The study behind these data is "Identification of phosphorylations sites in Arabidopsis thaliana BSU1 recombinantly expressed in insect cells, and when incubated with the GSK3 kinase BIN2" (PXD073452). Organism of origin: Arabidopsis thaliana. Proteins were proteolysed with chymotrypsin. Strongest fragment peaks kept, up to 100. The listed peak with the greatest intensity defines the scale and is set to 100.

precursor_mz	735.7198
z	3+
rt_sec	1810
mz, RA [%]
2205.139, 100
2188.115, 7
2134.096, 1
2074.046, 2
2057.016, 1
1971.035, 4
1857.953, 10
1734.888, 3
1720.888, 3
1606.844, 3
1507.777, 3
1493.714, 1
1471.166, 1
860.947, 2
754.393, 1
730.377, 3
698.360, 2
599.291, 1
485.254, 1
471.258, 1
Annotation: 471.258 -> y4, 485.254 -> b4, 599.291 -> b5, 698.360 -> b6, 754.393 -> y13 2+, 860.947 -> y15 2+, 1493.714 -> b13, 1507.777 -> y13, 1606.844 -> y14, 1720.888 -> y15, 1734.888 -> b15, 1857.953 -> y16, 1971.035 -> y17, 2057.016 -> b18-NH3, 2074.046 -> b18, 2134.096 -> y18, 2205.139 -> precursor
Peptide call: AYIHNVAGVC(cam)HRDLKPQNL
P(correct): 99%
Modified residues: carbamidomethylation on C10 | Mass error: +4.7 ppm | Bond coverage: 9 of 18 | Observed mass: 2204.138 Da